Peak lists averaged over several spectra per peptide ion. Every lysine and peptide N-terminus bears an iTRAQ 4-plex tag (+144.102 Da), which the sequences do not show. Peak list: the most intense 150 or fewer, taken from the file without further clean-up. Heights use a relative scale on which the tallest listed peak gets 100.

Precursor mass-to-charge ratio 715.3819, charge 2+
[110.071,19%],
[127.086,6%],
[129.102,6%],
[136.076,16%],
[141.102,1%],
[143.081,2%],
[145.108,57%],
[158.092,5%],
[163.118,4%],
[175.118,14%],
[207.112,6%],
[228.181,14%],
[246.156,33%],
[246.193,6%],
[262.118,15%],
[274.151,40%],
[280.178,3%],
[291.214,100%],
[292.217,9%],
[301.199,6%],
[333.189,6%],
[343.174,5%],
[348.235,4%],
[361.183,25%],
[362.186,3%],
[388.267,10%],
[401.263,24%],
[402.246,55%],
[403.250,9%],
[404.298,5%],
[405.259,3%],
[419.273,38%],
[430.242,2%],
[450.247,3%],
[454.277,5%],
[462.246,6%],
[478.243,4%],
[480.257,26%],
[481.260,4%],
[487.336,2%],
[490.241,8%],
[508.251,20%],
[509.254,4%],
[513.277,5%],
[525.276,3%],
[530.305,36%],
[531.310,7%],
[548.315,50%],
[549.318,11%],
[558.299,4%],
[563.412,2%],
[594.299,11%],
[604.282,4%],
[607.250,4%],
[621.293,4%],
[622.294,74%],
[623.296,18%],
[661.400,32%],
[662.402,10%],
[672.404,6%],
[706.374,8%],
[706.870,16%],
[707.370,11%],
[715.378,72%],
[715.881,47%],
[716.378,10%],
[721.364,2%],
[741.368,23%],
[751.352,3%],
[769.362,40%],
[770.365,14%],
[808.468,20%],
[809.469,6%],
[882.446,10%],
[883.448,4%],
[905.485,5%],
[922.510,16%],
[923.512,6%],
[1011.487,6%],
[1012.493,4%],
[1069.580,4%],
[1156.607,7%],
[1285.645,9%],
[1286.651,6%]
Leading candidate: ESFNFIEQK (very strong, 99%)
PTMs: only the fixed ones | Formula: C60[13C]6H100N14[15N]2O19 | Theoretical neutral mass: 1428.7493 Da
Annotation:
291.214	y1
419.273	y2
548.315	y3
661.400	y4
808.468	y5
922.510	y6
1069.580	y7
1156.607	y8
274.151	b1
361.183	b2
508.251	b3
622.294	b4
769.362	b5
882.446	b6
1011.487	b7
401.263	y2-H2O
402.246	y2-NH3
530.305	y3-H2O
905.485	y6-NH3
343.174	b2-H2O
490.241	b3-H2O
604.282	b4-H2O
751.352	b5-H2O
246.156	a1
333.189	a2
480.257	a3
594.299	a4
741.368	a5
706.374	precursor-H2O++
706.870	precursor-NH3++
715.378	precursor++
262.118	int FN
145.108	tag ion
292.217	y1 isotope
362.186	b2 isotope
403.250	y2-NH3 isotope
481.260	a3 isotope
509.254	b3 isotope
531.310	y3-H2O isotope
549.318	y3 isotope
623.296	b4 isotope
662.402	y4 isotope
707.370	precursor-NH3++ isotope
715.881	precursor++ isotope
716.378	precursor++ 2nd isotope
770.365	b5 isotope
809.469	y5 isotope
883.448	b6 isotope
923.512	y6 isotope
1012.493	b7 isotope

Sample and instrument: The biological source of the sample is Plasmodium falciparum. Precursor fragmentation: HCD.